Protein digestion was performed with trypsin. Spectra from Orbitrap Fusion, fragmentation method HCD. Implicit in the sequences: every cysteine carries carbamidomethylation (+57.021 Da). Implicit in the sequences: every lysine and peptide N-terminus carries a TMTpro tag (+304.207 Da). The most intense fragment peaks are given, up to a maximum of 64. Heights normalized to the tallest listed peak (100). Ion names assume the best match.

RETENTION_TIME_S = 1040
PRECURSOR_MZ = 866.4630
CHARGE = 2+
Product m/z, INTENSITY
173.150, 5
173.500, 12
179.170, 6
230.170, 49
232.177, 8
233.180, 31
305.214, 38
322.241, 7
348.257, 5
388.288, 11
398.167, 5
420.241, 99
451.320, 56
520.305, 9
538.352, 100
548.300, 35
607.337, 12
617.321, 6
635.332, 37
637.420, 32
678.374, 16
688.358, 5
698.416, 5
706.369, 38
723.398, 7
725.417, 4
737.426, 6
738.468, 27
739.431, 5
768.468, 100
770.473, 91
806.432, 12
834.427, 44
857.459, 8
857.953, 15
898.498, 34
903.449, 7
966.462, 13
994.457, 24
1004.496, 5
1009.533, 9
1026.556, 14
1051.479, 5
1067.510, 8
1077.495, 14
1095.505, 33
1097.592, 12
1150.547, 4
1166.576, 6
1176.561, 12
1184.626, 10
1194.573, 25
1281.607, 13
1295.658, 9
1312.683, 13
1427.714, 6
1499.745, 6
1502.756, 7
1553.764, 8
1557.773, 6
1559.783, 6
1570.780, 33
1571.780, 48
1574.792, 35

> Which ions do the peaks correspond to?
451.320 y1+, 538.352 y2+, 637.420 y3+, 738.468 y4+, 898.498 y5+, 1026.556 y6+, 1097.592 y7+, 1184.626 y8+, 1312.683 y9+, 420.241 b1+, 548.300 b2+, 635.332 b3+, 706.369 b4+, 834.427 b5+, 994.457 b6+, 1095.505 b7+, 1194.573 b8+, 1281.607 b9+, 1009.533 y6-NH3+, 1295.658 y9-NH3+, 617.321 b3-H2O+, 688.358 b4-H2O+, 1077.495 b7-H2O+, 1176.561 b8-H2O+, 520.305 a2+, 607.337 a3+, 678.374 a4+, 806.432 a5+, 966.462 a6+, 1067.510 a7+, 1166.576 a8+, 857.459 precursor-H2O++, 857.953 precursor-NH3++, 305.214 whole tag

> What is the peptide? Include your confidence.
DQSAQCTVSK - 0.99

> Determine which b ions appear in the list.
b1, b2, b3, b4, b5, b6, b7, b8 and b9.

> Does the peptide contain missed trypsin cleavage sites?
Zero.

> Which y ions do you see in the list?
y1, y2, y3, y4, y5, y6, y7, y8 and y9.

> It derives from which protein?
E3 ubiquitin-protein ligase HUWE1 (Huwe1, P51593), residues 2793 to 2802 (other genes whose proteins hold it: 1).